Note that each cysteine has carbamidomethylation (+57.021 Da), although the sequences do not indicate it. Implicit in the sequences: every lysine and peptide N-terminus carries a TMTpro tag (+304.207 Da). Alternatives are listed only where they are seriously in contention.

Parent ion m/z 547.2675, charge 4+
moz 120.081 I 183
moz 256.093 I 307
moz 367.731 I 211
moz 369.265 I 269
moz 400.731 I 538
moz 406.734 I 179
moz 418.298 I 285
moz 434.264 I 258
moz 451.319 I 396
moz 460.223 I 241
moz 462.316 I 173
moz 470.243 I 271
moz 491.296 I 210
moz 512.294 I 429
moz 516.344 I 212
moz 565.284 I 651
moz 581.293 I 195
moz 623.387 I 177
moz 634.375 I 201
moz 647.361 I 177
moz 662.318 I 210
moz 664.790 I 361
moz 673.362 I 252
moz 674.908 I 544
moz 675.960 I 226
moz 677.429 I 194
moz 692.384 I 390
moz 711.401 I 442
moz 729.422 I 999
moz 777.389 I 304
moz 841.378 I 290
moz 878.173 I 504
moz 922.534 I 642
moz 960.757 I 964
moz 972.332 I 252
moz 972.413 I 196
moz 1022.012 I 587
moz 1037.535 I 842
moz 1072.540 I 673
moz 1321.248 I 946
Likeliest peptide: M(+15.99)EMEMEQVFEMK
P(correct): 85%
Chemical formula: C81[13C]14H154N16[15N]4O29S4; Calculated mass: 2185.0425 Da; Cleavages seen: 5 of 11; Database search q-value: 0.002; Source protein: Septin-7 (SEPTIN7, Q16181); Stretches of unproven order: M1-E2, M3-E4, E6-F9, E10-M11
Interpreted peaks:
y3+: 711.401
y1+: 451.319
b4+: 841.378
b5+: 972.413
b2+: 581.293
imm F: 120.081

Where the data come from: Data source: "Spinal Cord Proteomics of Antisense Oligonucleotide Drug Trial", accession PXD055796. The sample was sourced from Homo sapiens. Sample conditions: run type: fraction series; material: spinal cord tissue; extract: high-pH reversed-phase peptide fraction; fraction: 62. The digest was prepared with trypsin. Precursors were fragmented using HCD; instrument: Orbitrap Astral.